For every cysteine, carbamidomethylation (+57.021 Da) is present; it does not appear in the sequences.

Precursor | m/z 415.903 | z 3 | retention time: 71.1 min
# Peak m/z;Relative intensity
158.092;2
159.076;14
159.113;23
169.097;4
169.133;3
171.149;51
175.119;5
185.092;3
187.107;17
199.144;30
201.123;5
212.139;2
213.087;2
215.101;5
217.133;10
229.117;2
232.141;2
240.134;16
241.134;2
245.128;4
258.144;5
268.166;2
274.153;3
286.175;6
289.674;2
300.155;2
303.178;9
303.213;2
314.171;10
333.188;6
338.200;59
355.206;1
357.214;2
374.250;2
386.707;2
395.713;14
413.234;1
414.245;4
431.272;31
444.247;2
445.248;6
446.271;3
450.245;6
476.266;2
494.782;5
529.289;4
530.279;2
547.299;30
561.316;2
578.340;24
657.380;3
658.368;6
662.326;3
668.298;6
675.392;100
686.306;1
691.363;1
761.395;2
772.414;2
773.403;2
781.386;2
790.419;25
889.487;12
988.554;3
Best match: ASVVVDPFGARK - near certain, 99%
Theoretical neutral mass: 1244.6877 Da; Matched intensity: 83%; Bonds covered: 9 of 11; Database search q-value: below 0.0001; From protein: Fumarate hydratase class I (SPO1498, Q5LTB6); Position in protein: 111-122; Measured neutral mass: 1244.687 Da; Order taken from the database: A1-S2, R11-K12
Fragment assignments:
m/z 303.213: y2 +RK
m/z 374.250: y3 +A
m/z 431.272: y4 +G
m/z 578.340: y5 +F
m/z 289.674: y5++
m/z 675.392: y6 +P
m/z 338.200: y6++
m/z 790.419: y7 +D
m/z 395.713: y7++
m/z 889.487: y8 +V
m/z 445.248: y8++
m/z 988.554: y9 +V
m/z 494.782: y9++
m/z 159.076: b2 +AS
m/z 258.144: b3 +V
m/z 357.214: b4 +V
m/z 414.245: y4-NH3
m/z 561.316: y5-NH3
m/z 658.368: y6-NH3
m/z 772.414: y7-H2O
m/z 386.707: y7-H2O++
m/z 240.134: b3-H2O
m/z 159.113: internal SV-CO
m/z 169.097: internal SV-H2O
m/z 171.149: internal VV-CO
m/z 185.092: internal DP-CO
m/z 187.107: internal SV
m/z 199.144: internal VV
m/z 213.087: internal DP
m/z 215.101: internal VD
m/z 217.133: internal PF-CO
m/z 245.128: internal PF
m/z 268.166: internal SVV-H2O
m/z 286.175: internal SVV
m/z 314.171: internal VVD
m/z 529.289: internal PFGAR
m/z 241.134: b3-H2O iso1

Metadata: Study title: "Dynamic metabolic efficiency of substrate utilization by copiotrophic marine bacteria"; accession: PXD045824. Species listed for the study: Alteromonas macleodii and Ruegeria pomeroyi DSS-3. Experimental condition: strain: DSS-3; material: cells; medium: acetate. The digestion used trypsin. Tandem mass spectra were obtained on Orbitrap Fusion.